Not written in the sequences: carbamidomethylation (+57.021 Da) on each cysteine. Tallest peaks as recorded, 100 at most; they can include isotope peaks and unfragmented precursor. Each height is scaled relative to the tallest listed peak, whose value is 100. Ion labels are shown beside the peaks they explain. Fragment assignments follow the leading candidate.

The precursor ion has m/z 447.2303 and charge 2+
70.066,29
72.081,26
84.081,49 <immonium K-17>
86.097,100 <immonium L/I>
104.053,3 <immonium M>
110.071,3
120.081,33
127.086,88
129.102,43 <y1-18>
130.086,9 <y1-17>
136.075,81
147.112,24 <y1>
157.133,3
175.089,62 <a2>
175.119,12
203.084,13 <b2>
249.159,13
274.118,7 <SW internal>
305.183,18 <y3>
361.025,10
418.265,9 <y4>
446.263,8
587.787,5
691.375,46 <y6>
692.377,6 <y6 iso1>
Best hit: AMSWLSAK, probability 99%
Modified residues: none
Elemental formula: C40H64N10O11S
Precursor error: -1.8 ppm
Bond coverage: 4 of 7
Taxon: Pseudomonas putida
Measured neutral mass: 892.446 Da
Residues whose order the peaks leave open: A1-M2, S3-W4, S6-A7

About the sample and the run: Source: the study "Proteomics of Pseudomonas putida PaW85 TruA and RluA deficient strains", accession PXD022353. Sample species: Pseudomonas putida KT2440. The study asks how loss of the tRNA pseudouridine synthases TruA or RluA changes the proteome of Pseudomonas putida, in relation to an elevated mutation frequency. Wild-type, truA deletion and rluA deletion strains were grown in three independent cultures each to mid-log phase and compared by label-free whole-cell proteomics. The sample: strain: PaW85 (KT2440 isogenic); material: whole cells; genotype: wild type; medium: M9 glucose + casamino acids; time: mid-log phase. Protease used: trypsin. For these measurements the instrument was LTQ Orbitrap XL.